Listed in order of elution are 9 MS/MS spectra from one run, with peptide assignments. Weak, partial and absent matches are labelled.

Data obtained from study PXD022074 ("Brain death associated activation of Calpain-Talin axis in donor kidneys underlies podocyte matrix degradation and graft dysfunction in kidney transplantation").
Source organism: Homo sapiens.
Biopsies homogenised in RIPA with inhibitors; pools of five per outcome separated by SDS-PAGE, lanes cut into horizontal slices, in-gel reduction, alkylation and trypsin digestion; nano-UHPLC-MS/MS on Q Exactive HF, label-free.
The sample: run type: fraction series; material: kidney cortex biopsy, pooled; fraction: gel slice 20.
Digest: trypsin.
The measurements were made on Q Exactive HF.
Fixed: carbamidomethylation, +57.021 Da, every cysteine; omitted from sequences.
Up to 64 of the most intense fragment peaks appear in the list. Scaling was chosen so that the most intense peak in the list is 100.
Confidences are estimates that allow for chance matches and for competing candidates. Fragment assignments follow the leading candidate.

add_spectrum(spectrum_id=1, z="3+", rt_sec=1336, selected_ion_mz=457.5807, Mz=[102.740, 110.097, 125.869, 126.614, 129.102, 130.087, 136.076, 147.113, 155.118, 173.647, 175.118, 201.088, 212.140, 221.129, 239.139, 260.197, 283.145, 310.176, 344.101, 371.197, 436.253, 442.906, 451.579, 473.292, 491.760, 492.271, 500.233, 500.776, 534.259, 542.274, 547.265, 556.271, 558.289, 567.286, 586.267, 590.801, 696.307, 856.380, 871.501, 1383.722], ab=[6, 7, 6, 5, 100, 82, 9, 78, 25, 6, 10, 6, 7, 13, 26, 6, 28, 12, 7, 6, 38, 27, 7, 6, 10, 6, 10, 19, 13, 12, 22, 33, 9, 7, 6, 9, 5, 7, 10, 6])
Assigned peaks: {"147.113": "y1 +K", "260.197": "y2 +L", "871.501": "y7", "436.253": "y7++", "500.776": "y8++ +E", "558.289": "y9++ +D", "371.197": "b3 +(+26.02)-TKD", "500.233": "b4 +E", "556.271": "b9++", "129.102": "y1-H2O", "130.087": "y1-NH3", "239.139": "b2-NH3", "547.265": "b9-H2O++", "451.579": "prec-H2O+++"}
First choice: (+26.02)-TKDEPQRETLK (prob. 0.85)
Modifications: an acetaldehyde adduct on the N-terminus
Backbone bonds with an ion: 5 of 10
Protein: CD9 antigen (CD9, P21926)

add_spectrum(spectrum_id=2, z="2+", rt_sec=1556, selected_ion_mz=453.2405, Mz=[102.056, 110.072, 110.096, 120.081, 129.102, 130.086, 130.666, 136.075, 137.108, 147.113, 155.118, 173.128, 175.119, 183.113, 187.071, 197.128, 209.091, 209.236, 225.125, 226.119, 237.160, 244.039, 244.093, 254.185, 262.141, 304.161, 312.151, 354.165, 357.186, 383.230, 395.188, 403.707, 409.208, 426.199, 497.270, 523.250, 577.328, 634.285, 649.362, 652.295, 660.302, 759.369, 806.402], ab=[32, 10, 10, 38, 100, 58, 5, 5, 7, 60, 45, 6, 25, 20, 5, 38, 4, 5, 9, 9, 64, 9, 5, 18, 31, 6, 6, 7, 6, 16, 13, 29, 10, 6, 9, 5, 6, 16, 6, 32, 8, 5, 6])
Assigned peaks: no assignments
First choice: unknown

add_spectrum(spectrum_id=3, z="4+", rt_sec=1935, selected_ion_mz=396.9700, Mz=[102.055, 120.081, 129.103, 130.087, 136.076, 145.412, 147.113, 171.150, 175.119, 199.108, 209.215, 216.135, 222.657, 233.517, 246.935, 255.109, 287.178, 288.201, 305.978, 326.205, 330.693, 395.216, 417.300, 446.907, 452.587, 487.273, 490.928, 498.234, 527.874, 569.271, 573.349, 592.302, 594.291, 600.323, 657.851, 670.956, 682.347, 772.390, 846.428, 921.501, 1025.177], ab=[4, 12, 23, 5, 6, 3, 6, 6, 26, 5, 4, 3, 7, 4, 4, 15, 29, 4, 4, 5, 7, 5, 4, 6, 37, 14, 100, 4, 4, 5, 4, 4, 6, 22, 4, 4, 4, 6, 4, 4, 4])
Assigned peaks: {"175.119": "y1 +R", "288.201": "y2 +L", "222.657": "y3++ +R", "573.349": "y4 +E", "287.178": "y4++", "395.216": "y6++ +SE", "487.273": "y8++ +AI", "600.323": "y10++ +PE", "452.587": "y11+++ +R", "490.928": "y12+++ +D", "682.347": "b6", "772.390": "y6-NH3", "594.291": "b5-NH3", "498.234": "internal DRPE", "102.055": "imm(E)"}
First choice: IDRPEAISEERLR picked at isotope +1 (prob. 0.99)
Modifications: none
Molecular formula: C66H114N22O23
Backbone bonds with an ion: 10 of 12
Protein: Small COPII coat GTPase SAR1B (SAR1B, Q9Y6B6)

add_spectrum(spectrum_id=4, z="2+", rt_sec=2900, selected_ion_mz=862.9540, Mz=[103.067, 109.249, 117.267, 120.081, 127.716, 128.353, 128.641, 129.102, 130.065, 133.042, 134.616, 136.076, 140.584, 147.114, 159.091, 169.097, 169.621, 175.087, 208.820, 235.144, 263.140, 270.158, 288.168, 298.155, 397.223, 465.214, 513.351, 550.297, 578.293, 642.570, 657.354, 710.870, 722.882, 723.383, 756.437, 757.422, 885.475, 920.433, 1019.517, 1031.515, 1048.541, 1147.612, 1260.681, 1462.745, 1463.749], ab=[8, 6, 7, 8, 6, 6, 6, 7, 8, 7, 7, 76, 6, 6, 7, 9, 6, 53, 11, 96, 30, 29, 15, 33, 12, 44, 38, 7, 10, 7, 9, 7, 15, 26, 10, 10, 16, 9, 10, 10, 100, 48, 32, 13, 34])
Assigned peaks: {"147.114": "y1 +K", "513.351": "y4 +RPL", "756.437": "y6 +QD", "885.475": "y7 +E", "1048.541": "y8 +Y", "1147.612": "y9 +V", "1260.681": "y10 +L", "263.140": "b2 +YV", "465.214": "b3 +W(+15.99)", "578.293": "b4 +L", "129.102": "y1-H2O", "1031.515": "y8-NH3", "722.882": "y11-H2O++", "723.383": "y11-NH3++", "235.144": "a2", "136.076": "imm(Y)", "159.091": "imm(W)"}
First choice: YVW(+15.99)LVYEQDRPLK (prob. 0.90)
Modifications: oxidation on W3
Molecular formula: C82H121N19O22
Backbone bonds with an ion: 8 of 12
Protein: Phosphatidylethanolamine-binding protein 1 (PEBP1, P30086)

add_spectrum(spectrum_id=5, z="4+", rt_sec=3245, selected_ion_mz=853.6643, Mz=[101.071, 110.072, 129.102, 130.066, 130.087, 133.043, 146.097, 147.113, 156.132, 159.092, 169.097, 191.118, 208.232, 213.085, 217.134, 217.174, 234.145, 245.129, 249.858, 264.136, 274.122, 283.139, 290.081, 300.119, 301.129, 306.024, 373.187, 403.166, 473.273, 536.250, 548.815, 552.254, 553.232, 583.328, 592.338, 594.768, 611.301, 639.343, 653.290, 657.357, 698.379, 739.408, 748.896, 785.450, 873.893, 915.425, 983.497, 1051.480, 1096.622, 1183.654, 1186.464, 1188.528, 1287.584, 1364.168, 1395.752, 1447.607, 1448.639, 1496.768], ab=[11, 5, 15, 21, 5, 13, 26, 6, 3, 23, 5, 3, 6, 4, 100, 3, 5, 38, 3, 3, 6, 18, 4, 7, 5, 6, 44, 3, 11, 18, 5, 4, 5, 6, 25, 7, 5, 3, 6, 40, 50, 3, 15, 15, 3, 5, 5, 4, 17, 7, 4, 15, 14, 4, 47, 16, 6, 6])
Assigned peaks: {"147.113": "y1 +K", "234.145": "y2 +S", "473.273": "y5 +PAA", "657.357": "y7 +PS", "785.450": "y8 +K", "1096.622": "y11 +PTI", "548.815": "y11++", "1183.654": "y12 +S", "592.338": "y12++", "1395.752": "y14 +PD", "698.379": "y14++", "1496.768": "y15 +T", "748.896": "y15++", "245.129": "b2 +(+26.02)-AF", "373.187": "b3 +Q", "536.250": "b4 +Y", "1188.528": "b10", "594.768": "b10++", "1287.584": "b11 +V", "1447.607": "b12 +C", "129.102": "y1-H2O", "130.087": "y1-NH3", "639.343": "y7-H2O", "583.328": "y12-H2O++", "217.134": "a2", "169.097": "internal PA", "213.085": "internal PD", "283.139": "internal PAN", "300.119": "internal PDS", "301.129": "internal NW", "611.301": "internal PDSPTI", "101.071": "imm(Q)", "110.072": "imm(H)", "133.043": "imm(C(cam))", "159.092": "imm(W)"}
First choice: (+26.02)-AFQYVETHGEVCPANWTPDSPTIKPSPAASK (prob. 0.85)
Modifications: an acetaldehyde adduct on the N-terminus
Backbone bonds with an ion: 15 of 30
Protein: Thioredoxin-dependent peroxide reductase, mitochondrial (PRDX3, P30048)

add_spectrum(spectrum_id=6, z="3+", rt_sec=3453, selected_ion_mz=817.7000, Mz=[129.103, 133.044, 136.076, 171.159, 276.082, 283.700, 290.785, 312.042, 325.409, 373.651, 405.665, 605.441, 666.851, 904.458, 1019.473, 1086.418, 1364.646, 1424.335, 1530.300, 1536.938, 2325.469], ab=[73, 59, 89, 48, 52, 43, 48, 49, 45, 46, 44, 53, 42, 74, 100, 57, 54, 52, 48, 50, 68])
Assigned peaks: {"904.458": "b7", "1019.473": "b8 +D", "1364.646": "b11 +MTL", "129.103": "y1-H2O", "133.044": "imm(C(cam))", "136.076": "imm(Y)"}
First choice: KPWTEYVDMTLCTDM(+15.99)SDITK picked at isotope +1 (prob. 0.45); alternatively KPWTEYVDM(+15.99)TLCTDMSDITK picked at isotope +1 (prob. 0.15)

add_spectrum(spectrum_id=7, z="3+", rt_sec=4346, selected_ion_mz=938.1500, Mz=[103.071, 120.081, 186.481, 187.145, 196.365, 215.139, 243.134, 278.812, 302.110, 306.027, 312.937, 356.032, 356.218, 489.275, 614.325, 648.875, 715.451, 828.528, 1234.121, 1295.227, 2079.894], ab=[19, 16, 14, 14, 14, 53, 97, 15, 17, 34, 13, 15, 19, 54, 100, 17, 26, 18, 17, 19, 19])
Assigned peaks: {"489.275": "y5", "715.451": "y7 +LL", "828.528": "y8 +I", "243.134": "b2 +IE", "356.218": "b3 +L", "1234.121": "b21++", "215.139": "a2", "120.081": "imm(F)"}
First choice: IELFCTEYQNNKNSLEILLGSIGR picked at isotope +1 (prob. 0.65); alternatively IELFCTEYQNN(+0.98)KNSLEILLGSIGR (prob. 0.10); alternatively IELFCTEYQNNKN(+0.98)SLEILLGSIGR (prob. 0.05); alternatively IELFCTEYQN(+0.98)NKNSLEILLGSIGR (prob. 0.05)
Protein: COMM domain-containing protein 3 (COMMD3, Q9UBI1)

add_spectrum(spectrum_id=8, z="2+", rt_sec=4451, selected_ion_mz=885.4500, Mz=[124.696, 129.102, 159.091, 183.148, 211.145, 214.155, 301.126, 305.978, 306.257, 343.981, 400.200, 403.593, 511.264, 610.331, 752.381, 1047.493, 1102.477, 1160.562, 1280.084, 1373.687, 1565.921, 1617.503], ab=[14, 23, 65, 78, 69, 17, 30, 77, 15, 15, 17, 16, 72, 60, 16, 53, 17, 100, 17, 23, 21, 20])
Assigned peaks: {"1047.493": "y8", "1160.562": "y9 +I", "1373.687": "y11 +NV", "211.145": "b2 +(+26.02)-AI", "511.264": "b4 +WN", "610.331": "b5 +V", "183.148": "a2", "400.200": "internal WNV", "159.091": "imm(W)"}
First choice: (+26.02)-AIWNVINWENVTER (prob. 0.40)

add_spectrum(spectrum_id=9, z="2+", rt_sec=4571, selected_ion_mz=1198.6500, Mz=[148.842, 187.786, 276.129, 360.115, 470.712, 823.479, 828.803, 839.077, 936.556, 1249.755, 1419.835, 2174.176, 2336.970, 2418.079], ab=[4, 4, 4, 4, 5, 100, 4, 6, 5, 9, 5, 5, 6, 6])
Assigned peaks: {"823.479": "y9", "936.556": "y10 +I", "1249.755": "y13 +SLL"}
First choice: GGCLMLQDTGISLLIPPGAVAVGR picked at isotope +1 (prob. 0.60)